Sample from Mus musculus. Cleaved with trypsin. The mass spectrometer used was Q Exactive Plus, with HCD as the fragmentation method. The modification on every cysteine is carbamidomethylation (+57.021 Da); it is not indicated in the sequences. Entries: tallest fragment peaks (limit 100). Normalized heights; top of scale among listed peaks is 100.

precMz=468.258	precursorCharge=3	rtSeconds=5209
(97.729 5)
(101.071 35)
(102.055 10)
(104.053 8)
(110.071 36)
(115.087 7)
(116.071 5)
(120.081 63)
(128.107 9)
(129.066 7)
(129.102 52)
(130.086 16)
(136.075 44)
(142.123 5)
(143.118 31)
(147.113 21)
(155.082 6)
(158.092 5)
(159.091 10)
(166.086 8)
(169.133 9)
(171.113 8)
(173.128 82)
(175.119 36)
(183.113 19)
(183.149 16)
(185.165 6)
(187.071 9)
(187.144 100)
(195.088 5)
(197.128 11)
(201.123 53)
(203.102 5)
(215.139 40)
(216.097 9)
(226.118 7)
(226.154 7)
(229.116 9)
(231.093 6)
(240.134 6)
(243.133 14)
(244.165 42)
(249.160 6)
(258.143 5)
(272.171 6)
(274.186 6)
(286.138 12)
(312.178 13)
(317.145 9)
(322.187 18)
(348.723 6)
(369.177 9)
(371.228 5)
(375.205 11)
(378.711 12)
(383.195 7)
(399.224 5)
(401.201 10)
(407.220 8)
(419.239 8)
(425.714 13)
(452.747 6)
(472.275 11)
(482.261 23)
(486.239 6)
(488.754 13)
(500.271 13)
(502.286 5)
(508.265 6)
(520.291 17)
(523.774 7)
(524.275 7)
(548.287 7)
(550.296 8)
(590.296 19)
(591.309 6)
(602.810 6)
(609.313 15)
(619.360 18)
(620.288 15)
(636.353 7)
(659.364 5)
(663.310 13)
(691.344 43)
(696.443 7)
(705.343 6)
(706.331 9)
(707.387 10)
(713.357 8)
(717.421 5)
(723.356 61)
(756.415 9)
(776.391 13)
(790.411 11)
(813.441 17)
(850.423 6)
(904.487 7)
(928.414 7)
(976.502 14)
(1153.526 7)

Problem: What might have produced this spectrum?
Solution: TIEGVIVTSQMPK
Probability: 0.99
Competing matches: nothing close

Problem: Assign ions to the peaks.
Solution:
101.07: Q immonium
102.06: E immonium
104.05: M immonium
129.10: y1-H2O
130.09: y1-NH3
147.11: y1
187.14: a2
197.13: b2-H2O
215.14: b2
226.15: y2-H2O
244.17: y2
286.14: int EGV
317.15: int TSQ
375.21: y3
383.20: b4-H2O
399.22: int IEGV
401.20: b4
472.28: a5
482.26: b5-H2O
486.24: y4-NH3
500.27: b5
590.30: y5
691.34: y6
790.41: y7

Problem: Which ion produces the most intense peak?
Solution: The ion a2 gives the peak at m/z 187.144; it corresponds to the first 2 residues (TI), charge 1+, minus CO.